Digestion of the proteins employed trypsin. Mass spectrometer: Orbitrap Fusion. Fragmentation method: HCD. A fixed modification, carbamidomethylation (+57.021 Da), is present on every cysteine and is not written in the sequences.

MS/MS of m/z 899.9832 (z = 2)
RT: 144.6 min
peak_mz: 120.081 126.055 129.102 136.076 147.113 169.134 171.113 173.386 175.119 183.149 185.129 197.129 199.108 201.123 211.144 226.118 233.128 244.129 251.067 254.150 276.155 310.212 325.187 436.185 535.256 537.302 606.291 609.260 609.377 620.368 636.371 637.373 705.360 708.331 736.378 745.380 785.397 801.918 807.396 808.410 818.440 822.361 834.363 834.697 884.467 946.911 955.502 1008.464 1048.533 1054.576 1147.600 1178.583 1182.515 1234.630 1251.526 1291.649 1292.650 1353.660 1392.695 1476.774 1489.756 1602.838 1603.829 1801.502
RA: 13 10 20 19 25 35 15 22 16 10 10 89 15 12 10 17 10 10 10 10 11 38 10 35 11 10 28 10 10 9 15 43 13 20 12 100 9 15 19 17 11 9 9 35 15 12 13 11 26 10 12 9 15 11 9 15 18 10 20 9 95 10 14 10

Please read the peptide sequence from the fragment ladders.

The uncharged mass of the precursor at m/z 899.9832 (2+) is 1797.952 Da.

Series: y; read from: C-terminus; start: water plus a proton (19.018):
y1 147.113: +128.095 = K
y2 276.155: +129.042 = E
y3 436.185: +160.030 = C(+57.02)
y4 535.256: +99.071 = V
y5 606.291: +71.035 = A
y6 705.360: +99.069 = V
y7 818.440: +113.080 = L/I
y9 1048.533: +230.093 = a gap consistent with E + T, or M + V
y10 1147.600: +99.067 = V
y11 1234.630: +87.030 = S
y12 1291.649: +57.019 = G
y13 1392.695: +101.046 = T
y14 1489.756: +97.061 = P
y15 1602.838: +113.082 = L/I
From the final y ion to the whole peptide (MH+): 196.12 = a gap consistent with P + V

From the N-terminus, the b series, with one proton (1.007) as its origin:
b2 197.129: +196.122 = a gap consistent with P + V
b3 310.212: +113.083 = L/I

These steps get as far as [gap 196.122]LPTGSV[gap 230.093]LVAVCEK, leaving the gaps open. Leu and Ile weigh the same, so both are written L.

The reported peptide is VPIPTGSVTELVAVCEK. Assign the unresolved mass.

196.122: VP, 196.121 by calculation
230.093: TE, 230.090 by calculation
Peptide mass: 1797.955 Da (calculated).

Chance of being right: 0.99
Assigned peaks:
mz,ion
129.102,y(1)-H2O
147.113,y(1)
169.134,a(2)
171.113,int VA
183.149,int PI-CO
197.129,b(2)
199.108,int PT
201.123,int VT
211.144,int PI
226.118,int GSV-H2O
244.129,int GSV
276.155,y(2)
310.212,b(3)
436.185,y(3)
535.256,y(4)
606.291,y(5)
705.360,y(6)
736.378,y(14)-H2O++
745.380,y(14)++
801.918,y(15)++
818.440,y(7)
1048.533,y(9)
1147.600,y(10)
1234.630,y(11)
1291.649,y(12)
1292.650,y(12) iso1
1392.695,y(13)
1489.756,y(14)
1602.838,y(15)
1603.829,y(15) iso1